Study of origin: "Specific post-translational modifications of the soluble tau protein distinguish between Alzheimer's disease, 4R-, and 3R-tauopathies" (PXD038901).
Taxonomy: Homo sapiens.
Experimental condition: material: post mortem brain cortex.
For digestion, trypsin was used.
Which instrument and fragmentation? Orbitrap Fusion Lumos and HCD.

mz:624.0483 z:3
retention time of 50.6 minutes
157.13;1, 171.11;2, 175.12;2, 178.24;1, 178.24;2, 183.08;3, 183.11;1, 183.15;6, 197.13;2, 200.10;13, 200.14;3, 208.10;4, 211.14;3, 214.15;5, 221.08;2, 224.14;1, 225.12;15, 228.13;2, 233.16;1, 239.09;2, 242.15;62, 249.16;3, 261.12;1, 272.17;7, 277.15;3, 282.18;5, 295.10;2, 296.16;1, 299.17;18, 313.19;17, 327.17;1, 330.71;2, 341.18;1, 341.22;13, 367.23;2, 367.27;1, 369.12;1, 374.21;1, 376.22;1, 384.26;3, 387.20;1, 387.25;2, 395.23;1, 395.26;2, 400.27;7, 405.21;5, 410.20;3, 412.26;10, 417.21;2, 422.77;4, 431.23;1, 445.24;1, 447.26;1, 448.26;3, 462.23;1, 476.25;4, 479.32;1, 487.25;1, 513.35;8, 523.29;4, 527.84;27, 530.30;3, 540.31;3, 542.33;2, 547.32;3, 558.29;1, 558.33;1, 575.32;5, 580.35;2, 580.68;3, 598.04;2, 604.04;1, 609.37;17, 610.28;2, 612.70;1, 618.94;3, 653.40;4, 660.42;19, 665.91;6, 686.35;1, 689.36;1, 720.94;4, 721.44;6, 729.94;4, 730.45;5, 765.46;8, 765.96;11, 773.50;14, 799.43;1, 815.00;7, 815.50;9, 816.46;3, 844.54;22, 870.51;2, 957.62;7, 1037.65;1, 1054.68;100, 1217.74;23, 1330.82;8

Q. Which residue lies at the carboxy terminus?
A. Arginine (R).

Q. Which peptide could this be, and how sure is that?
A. LQVAQLYPIAIFIKPR (99%)

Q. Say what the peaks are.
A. 171.11 is int VA, 175.12 is y1, 183.15 is int PI-CO, 200.10 is int AQ, 200.14 is int QV-CO, 211.14 is int PI, 214.15 is a2, 224.14 is b2-H2O, 225.12 is b2-NH3, 228.13 is int QV, 242.15 is b2, 249.16 is int LY-CO, 261.12 is int YP, 272.17 is y2, 277.15 is int LY, 282.18 is int PIA, 299.17 is int QVA, 313.19 is int AQL, 330.71 is y5²⁺, 341.22 is b3, 374.21 is int LYP, 384.26 is a4, 387.25 is y6²⁺, 395.23 is b4-NH3, 395.26 is int PIAI, 400.27 is y3, 405.21 is int QLY, 412.26 is b4, 422.77 is y7²⁺, 445.24 is int YPIA, 476.25 is int AQLY, 479.32 is y8²⁺, 513.35 is y4, 523.29 is b5-NH3, 527.84 is y9²⁺, 540.31 is b5, 542.33 is int PIAIF, 609.37 is y10²⁺, 653.40 is b6, 660.42 is y5, 665.91 is y11²⁺, 721.44 is y12-NH3²⁺, 729.94 is y12²⁺, 730.45 is y12²⁺ M+1, 765.46 is y13²⁺, 765.96 is y13²⁺ M+1, 773.50 is y6, 799.43 is b7-NH3, 815.00 is y14²⁺, 815.50 is y14²⁺ M+1, 816.46 is b7, 844.54 is y7, 870.51 is y15-NH3²⁺, 957.62 is y8, 1037.65 is y9-NH3, 1054.68 is y9, 1217.74 is y10, 1330.82 is y11

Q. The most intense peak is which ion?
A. That peak, m/z 1054.68, is y9: the last 9 residues (PIAIFIKPR), charge 1+.

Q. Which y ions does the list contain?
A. y1, y2, y3, y4, y5, y6, y7, y8, y9, y10, y11, y12, y13 and y14.

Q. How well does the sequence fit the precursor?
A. The theoretical m/z is 624.0486, which gives an error of -0.5 ppm.